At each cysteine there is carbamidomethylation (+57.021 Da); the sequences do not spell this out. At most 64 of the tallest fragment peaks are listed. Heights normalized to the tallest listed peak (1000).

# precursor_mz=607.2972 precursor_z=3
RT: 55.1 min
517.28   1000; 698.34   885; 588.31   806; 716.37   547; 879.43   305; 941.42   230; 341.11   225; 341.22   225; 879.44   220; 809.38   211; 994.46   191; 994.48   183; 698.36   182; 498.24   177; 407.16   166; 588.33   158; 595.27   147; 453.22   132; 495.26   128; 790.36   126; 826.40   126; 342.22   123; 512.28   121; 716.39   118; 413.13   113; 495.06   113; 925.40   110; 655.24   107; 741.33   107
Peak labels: {"y4+": 517.28, "b7+": 698.34, "y5+": 588.31, "y6+": 716.37, "y7+": 879.43, "b9+": 941.42, "b3+": 341.22, "b8-NH3+": 809.38, "y8+": 994.46, "y6-H2O+": 698.36, "internal-QDY": 407.16, "b5-NH3+": 495.26, "b8+": 826.40, "b5+": 512.28}
Match: IQVGNADQDYQAPSWK
Chance of being right: 99%
PTMs: none
Chemical formula: C80H118N22O27
Calculated mass: 1818.8537 Da
Precursor mass error: +8.8 ppm
Cleavages seen: 8 of 15
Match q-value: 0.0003
Order taken from the database: I1-V3, G4-N5, A6-D7, P13-K16

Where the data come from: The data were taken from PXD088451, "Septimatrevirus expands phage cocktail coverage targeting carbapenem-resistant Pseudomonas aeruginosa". enzyme=trypsin. Data were collected on timsTOF HT.